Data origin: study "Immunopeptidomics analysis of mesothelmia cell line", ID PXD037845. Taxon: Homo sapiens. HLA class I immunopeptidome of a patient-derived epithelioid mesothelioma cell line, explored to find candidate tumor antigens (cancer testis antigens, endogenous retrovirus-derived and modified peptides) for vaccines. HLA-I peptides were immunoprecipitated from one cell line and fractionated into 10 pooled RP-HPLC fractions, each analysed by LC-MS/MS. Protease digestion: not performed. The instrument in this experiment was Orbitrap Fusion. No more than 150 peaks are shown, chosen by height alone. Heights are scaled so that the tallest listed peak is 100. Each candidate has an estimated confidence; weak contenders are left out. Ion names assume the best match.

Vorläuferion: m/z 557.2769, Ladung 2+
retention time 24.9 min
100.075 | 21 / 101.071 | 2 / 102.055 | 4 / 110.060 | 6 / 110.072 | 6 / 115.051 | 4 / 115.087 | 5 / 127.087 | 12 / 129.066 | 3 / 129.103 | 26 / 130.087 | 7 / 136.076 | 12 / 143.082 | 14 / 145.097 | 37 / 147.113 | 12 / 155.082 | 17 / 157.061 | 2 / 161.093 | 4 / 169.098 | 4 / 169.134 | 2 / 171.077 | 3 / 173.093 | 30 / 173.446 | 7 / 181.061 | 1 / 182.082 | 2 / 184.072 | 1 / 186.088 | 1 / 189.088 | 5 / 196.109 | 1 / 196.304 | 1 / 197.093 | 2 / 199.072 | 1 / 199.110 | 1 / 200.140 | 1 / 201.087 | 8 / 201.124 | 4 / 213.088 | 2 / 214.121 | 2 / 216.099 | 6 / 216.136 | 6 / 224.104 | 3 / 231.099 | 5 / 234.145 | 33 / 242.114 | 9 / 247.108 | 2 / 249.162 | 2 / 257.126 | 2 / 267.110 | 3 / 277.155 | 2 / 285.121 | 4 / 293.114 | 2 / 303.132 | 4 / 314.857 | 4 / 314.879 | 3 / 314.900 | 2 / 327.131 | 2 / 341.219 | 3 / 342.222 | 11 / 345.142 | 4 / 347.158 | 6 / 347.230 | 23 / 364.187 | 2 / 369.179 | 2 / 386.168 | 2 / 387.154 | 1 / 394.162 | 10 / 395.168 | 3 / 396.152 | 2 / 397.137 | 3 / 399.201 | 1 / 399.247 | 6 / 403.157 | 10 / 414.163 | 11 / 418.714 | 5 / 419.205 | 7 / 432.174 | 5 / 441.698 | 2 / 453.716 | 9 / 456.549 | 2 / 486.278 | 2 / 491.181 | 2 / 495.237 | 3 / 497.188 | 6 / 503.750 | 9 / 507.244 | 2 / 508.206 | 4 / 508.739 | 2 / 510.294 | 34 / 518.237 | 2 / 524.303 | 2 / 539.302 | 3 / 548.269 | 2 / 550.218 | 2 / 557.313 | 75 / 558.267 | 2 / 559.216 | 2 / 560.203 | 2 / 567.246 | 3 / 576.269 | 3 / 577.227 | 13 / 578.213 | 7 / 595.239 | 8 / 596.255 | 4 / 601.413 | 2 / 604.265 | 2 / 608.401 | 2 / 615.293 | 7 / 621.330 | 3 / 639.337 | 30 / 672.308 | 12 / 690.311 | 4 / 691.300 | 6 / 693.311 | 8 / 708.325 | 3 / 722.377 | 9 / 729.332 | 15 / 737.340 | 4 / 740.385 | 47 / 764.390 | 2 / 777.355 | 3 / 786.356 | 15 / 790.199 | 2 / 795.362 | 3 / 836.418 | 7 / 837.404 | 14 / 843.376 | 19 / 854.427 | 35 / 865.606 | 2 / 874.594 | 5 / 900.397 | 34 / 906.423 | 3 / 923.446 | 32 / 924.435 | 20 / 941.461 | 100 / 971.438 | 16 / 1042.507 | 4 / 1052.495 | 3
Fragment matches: 941.461 is y8, 740.385 is y6, 145.097 is a2, 854.427 is y7, 510.294 is y4, 234.145 is y2, 923.446 is y8-H2O, 173.093 is b2, 639.337 is y5, 129.103 is y1-H2O, 347.230 is y3, 924.435 is y8-NH3, 155.082 is b2-H2O, 837.404 is y7-NH3, 136.076 is imm. Y, 147.113 is y1, 394.162 is int(TEY), 722.377 is y6-H2O, 242.114 is b3-H2O, 130.087 is y1-NH3, 836.418 is y7-H2O, 419.205 is y7-NH3(2+), 216.136 is y2-H2O, 216.099 is int(NT), 231.099 is int(TE), 418.714 is y7-H2O(2+), 189.088 is int(TS), 432.174 is int(SNTE), 508.206 is int(NTEY), 1042.507 is y9, 345.142 is int(NTE), 303.132 is int(TSN), 201.124 is int(LS), 161.093 is int(TS-CO), 102.055 is imm. E, 285.121 is int(TSN-H2O), 171.077 is int(TS-H2O), 395.168 is int(TEY) isotope, 621.330 is y5-H2O, 364.187 is int(YLS), 249.162 is int(YL-CO), 213.088 is int(TE-H2O), 548.269 is precursor-H2O(2+), 327.131 is int(NTE-H2O), 604.265 is b6, 507.244 is int(TEYL), 277.155 is int(YL), 293.114 is int(EY)
ID: ATSNTEYLSK
How sure: 99%
Mods: none; Molecular formula: C47H76N12O19; Precursor mass error: +3.8 ppm; Intensity explained: 55%; Protein: PDZ domain-containing protein 8 (PDZD8, Q8NEN9); Residues: 745-754; Precursor neutral mass: 1112.539 Da; Order not fixed by the main ion series: none